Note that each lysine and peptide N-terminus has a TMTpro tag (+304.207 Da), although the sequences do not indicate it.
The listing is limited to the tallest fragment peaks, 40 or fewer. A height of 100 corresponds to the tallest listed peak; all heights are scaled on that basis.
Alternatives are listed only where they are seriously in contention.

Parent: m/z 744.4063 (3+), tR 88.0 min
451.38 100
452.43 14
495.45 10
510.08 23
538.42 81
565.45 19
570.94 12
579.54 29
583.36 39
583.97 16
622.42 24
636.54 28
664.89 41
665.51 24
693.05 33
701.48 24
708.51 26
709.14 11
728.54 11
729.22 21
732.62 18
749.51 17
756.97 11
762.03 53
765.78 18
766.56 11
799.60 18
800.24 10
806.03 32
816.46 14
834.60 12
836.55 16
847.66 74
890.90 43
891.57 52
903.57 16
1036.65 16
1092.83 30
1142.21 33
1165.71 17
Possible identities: {"FISLASLEYSDYSK": "99%"}
Mods: only the fixed ones | Elemental formula: C91[13C]14H161N17[15N]4O31 | Monoisotopic mass: 2230.2018 Da | Precursor error: -2.1 ppm | Share of listed intensity explained: 51% | Bonds covered: 9 of 13 | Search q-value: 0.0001 | Source protein: Translation initiation factor eIF2B subunit alpha (EIF2B1, Q14232) | Protein positions: 75-88 | Protein's organism: Homo sapiens | Order taken from the database: F1-I2, S3-A5, S6-L7
Labelled peaks: [(451.38, "y1"), (538.42, "y2"), (701.48, "y3"), (816.46, "y4"), (903.57, "y5"), (565.45, "b2"), (836.55, "b5"), (1036.65, "b7"), (1165.71, "b8"), (583.36, "b8²⁺"), (664.89, "b9²⁺"), (708.51, "b10²⁺"), (847.66, "b12²⁺"), (510.08, "b7-H2O²⁺"), (756.97, "b11-H2O²⁺"), (890.90, "b13²⁺ or y13²⁺")]

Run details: Species: Homo sapiens. Recorded for this sample: strain: HEK293T; material: cultured cells; extract: AHA-labelled newly synthesized proteins, streptavidin enrichment. Proteins were digested with trypsin. The spectra come from Orbitrap Fusion Lumos, and fragmentation was by CID. Fragment tolerance: 0.5 m/z.